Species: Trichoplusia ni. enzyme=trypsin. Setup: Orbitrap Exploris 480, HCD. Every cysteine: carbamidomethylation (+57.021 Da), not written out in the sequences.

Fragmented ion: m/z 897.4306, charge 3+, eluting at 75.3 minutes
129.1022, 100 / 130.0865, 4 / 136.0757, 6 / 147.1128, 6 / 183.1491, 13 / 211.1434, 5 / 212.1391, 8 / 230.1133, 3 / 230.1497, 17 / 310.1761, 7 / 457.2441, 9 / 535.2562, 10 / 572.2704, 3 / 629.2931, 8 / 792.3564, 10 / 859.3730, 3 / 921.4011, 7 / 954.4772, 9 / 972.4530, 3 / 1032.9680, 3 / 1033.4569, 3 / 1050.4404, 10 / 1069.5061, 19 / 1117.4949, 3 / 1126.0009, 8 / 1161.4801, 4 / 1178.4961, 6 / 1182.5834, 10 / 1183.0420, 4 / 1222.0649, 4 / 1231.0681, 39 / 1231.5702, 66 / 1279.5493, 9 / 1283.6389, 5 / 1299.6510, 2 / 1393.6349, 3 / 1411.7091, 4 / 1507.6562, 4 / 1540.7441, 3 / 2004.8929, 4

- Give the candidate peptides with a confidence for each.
  TKPIWTRNADDITQEEYGDFYK
Confidence in the match: firm, 99%

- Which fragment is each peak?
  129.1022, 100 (y1-H2O) / 130.0865, 4 (y1-NH3) / 136.0757, 6 (immonium Y) / 147.1128, 6 (y1) / 183.1491, 13 (PI-CO internal) / 211.1434, 5 (PI internal) / 212.1391, 8 (b2-H2O) / 230.1133, 3 (TQ internal) / 230.1497, 17 (b2) / 310.1761, 7 (y2) / 457.2441, 9 (y3) / 535.2562, 10 (?) / 572.2704, 3 (y4) / 629.2931, 8 (y5) / 792.3564, 10 (y6) / 859.3730, 3 (?) / 921.4011, 7 (y7) / 954.4772, 9 (?) / 972.4530, 3 (?) / 1032.9680, 3 (y17(2+)) / 1033.4569, 3 (?) / 1050.4404, 10 (y8) / 1069.5061, 19 (?) / 1117.4949, 3 (y18-NH3(2+)) / 1126.0009, 8 (y18(2+)) / 1161.4801, 4 (y9-NH3) / 1178.4961, 6 (y9) / 1182.5834, 10 (?) / 1183.0420, 4 (?) / 1222.0649, 4 (y20-H2O(2+)) / 1231.0681, 39 (y20(2+)) / 1231.5702, 66 (y20(2+)+i) / 1279.5493, 9 (y10) / 1283.6389, 5 (?) / 1299.6510, 2 (?) / 1393.6349, 3 (?) / 1411.7091, 4 (?) / 1507.6562, 4 (y12) / 1540.7441, 3 (?) / 2004.8929, 4 (?)

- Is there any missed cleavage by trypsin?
  The missed-cleavage count is 1, with no cut after R7.

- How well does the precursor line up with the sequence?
  The theoretical m/z is 897.4293, which gives an error of +1.5 ppm.

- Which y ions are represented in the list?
  y1, y2, y3, y4, y5, y6, y7, y8, y9, y10, y12, y17, y18 and y20.